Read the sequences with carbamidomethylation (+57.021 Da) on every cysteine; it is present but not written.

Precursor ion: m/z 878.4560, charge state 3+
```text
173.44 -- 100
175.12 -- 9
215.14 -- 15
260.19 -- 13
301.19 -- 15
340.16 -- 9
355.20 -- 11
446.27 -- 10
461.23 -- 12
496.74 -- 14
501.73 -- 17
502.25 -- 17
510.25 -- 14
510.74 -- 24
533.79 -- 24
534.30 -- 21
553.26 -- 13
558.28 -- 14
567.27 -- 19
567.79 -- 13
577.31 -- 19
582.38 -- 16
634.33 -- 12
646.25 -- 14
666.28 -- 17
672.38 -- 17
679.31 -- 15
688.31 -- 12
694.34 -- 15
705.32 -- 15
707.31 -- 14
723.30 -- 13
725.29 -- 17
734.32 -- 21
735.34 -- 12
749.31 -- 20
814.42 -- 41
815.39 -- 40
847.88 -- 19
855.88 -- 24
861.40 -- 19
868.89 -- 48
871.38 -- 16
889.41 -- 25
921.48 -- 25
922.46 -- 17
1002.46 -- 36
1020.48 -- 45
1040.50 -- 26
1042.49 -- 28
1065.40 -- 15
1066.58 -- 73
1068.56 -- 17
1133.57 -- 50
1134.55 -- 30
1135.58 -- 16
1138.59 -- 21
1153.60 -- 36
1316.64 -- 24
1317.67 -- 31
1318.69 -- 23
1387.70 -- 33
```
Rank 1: EAEAHQGPSIIIAYSPCINHGIKK
Conf.: 0.90
Calculated monoisotopic mass: 2632.3432 Da
Mass error: +1.1 ppm
Explained intensity: 32%
Bond coverage: 9 of 23
Stretches of unproven order: E1-Q6, P8-I10, P16-N19, H20-K24
Assignments: 1066.58: y9, 1133.57: b11, 1020.48: b10, 1153.60: y10, 1002.46: b10-18, 1387.70: y12, 1317.67: b13, 533.79: y9^2+, 510.74: b10^2+, 577.31: y10^2+, 501.73: b10-18^2+, 666.28: b6, 582.38: y5, 558.28: b11-18^2+, 723.30: b7, 355.20: internal GPSI

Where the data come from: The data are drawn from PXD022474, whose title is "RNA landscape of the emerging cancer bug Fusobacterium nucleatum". Taxonomy: Fusobacterium nucleatum subsp. nucleatum ATCC 23726. Digested with trypsin. These are HCD spectra acquired on Orbitrap Fusion.